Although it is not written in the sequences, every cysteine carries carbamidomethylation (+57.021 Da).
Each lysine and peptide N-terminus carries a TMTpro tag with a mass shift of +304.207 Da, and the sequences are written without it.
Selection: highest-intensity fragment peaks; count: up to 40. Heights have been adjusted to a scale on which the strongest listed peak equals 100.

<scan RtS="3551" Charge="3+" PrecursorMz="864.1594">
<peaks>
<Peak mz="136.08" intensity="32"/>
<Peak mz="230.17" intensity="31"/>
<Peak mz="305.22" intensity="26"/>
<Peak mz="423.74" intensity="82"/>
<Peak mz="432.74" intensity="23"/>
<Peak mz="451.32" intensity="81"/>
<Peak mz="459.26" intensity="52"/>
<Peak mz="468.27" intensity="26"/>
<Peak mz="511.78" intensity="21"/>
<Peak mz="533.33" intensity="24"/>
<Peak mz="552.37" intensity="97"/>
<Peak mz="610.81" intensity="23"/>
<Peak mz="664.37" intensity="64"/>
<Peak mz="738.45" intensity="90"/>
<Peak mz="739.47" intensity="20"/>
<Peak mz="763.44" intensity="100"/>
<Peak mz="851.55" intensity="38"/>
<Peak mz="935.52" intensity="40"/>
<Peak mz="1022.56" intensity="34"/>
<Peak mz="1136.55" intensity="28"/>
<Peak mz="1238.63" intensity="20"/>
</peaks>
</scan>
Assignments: 451.32 y1 +K; 552.37 y2 +T; 738.45 y3 +W; 851.55 y4 +I; 533.33 b2 +DL; 664.37 b3 +M; 763.44 b4 +V; 935.52 b6 +TA; 1022.56 b7 +S; 1238.63 b9 +SE; 305.22 whole tag
Rank 1: DLMVTASSETSISLIWTK 0.90
Formula: C103[13C]14H194N22[15N]4O36S
Theoretical neutral mass: 2589.4221 Da
Share of listed intensity explained: 65%
Bonds covered: 10 of 17
Source protein: Tenascin-R (Tnr, Q8BYI9)
Protein positions: 691-708
Protein's organism: Mus musculus
Order not shown by the fragments: D1-L2, T5-A6, S8-E9, T10-L14

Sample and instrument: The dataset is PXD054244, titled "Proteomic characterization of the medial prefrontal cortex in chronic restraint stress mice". The origin of the sample is Mus musculus. Experimental condition: material: medial prefrontal cortex. The proteins were cleaved with trypsin. Data were collected on Orbitrap Fusion Lumos.